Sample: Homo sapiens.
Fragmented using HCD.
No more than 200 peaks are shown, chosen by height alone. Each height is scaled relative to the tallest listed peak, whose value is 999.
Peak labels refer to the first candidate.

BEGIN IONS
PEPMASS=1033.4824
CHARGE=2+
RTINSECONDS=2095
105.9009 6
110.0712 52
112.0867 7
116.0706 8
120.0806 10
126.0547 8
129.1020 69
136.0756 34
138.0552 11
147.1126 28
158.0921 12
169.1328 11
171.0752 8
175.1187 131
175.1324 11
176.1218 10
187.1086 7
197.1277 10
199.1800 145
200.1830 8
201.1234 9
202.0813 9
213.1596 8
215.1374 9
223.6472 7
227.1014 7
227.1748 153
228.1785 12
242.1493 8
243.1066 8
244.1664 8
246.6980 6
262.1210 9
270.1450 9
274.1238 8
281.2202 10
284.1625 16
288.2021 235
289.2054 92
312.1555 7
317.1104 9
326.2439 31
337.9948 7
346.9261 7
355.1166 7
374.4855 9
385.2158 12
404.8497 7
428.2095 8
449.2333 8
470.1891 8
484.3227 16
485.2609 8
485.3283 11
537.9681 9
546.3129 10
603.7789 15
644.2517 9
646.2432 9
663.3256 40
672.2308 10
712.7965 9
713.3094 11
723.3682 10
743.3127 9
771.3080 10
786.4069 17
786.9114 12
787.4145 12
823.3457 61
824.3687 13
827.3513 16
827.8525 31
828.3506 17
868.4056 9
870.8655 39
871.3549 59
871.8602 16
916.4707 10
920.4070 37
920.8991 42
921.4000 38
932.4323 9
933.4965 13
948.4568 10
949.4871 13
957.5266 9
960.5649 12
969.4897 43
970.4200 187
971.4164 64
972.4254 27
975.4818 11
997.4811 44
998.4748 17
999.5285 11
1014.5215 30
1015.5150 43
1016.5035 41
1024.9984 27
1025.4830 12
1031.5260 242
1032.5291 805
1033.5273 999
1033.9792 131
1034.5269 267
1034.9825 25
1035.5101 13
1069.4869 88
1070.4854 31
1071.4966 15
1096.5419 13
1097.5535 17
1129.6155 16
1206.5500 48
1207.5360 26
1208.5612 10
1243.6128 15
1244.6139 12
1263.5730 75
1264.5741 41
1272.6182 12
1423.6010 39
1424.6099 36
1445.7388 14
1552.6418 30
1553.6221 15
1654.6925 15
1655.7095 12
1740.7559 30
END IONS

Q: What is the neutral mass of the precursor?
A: Subtract 1.00728 from the m/z and multiply the result by 2: 2064.950 Da.

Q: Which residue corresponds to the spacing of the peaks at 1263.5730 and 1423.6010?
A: That is a gap of 160.0280, so it matches cysteine (C) with carbamidomethylation (residue mass 160.0306).

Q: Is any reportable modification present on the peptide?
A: Yes, this peptide has carbamidomethylation on C7, carbamidomethylation on C12 and carbamidomethylation on C15.

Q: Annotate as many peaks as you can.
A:
* 110.0712 = immonium H
* 112.0867 = immonium R-NH3
* 120.0806 = immonium F
* 158.0921 = y1-NH3
* 175.1187 = y1
* 176.1218 = y1 isotope
* 187.1086 = int VS
* 199.1800 = a2
* 200.1830 = a2 isotope
* 213.1596 = int IV
* 227.1748 = b2
* 228.1785 = b2 isotope
* 274.1238 = int C[Carbamidomethyl]L
* 288.2021 = y2
* 289.2054 = y2 isotope
* 326.2439 = b3
* 355.1166 = int C[Carbamidomethyl]GH
* 603.7789 = y9 2+
* 663.3256 = y5
* 823.3457 = y6
* 827.3513 = y13 2+
* 827.8525 = y13 2+ isotope
* 828.3506 = y13 2+ 2nd isotope
* 870.8655 = y14 2+
* 920.4070 = y15 2+
* 970.4200 = y7
* 971.4164 = y7 isotope
* 972.4254 = y7 2nd isotope
* 997.4811 = b9
* 1069.4869 = y8
* 1070.4854 = y8 isotope
* 1071.4966 = y8 2nd isotope
* 1096.5419 = b10
* 1097.5535 = b10 isotope
* 1206.5500 = y9
* 1243.6128 = b11
* 1244.6139 = b11 isotope
* 1263.5730 = y10
* 1264.5741 = y10 isotope
* 1423.6010 = y11
* 1424.6099 = y11 isotope
* 1552.6418 = y12

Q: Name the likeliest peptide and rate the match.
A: LIVSTEC[Carbamidomethyl]GHVFC[Carbamidomethyl]SQC[Carbamidomethyl]LR - 99%

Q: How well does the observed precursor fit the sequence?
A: The theoretical value, m/z 1033.4844, yields a relative error of -2.0 ppm.

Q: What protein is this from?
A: E3 ubiquitin-protein ligase RNF4 (RNF4, P78317), residues 148 to 164.